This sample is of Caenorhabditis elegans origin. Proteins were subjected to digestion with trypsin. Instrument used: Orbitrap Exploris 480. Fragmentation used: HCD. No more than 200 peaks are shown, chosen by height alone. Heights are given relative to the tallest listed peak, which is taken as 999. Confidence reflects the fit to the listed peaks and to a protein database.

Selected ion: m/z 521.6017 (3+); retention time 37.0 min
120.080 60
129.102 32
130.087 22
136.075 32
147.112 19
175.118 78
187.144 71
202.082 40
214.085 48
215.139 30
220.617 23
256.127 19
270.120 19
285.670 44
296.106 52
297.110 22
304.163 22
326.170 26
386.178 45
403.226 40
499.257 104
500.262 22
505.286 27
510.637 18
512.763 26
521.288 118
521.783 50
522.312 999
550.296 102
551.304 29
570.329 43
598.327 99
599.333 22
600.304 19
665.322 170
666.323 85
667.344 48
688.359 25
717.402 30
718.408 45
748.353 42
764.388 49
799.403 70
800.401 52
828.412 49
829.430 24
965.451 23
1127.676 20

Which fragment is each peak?
175.12	y1+
304.16	y2+
403.23	y3+
550.30	y4+
665.32	y5+
764.39	y6+
965.45	y8+
386.18	b4+
499.26	b5+
598.33	b6+
799.40	b8+
667.34	b7-H2O+
570.33	a6+
202.08	internal SN
120.08	imm F
500.26	b5+ iso1
551.30	y4+ iso1
599.33	b6+ iso1
666.32	y5+ iso1
800.40	b8+ iso1

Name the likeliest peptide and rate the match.
  GRGDLVSNVDFVER 0.99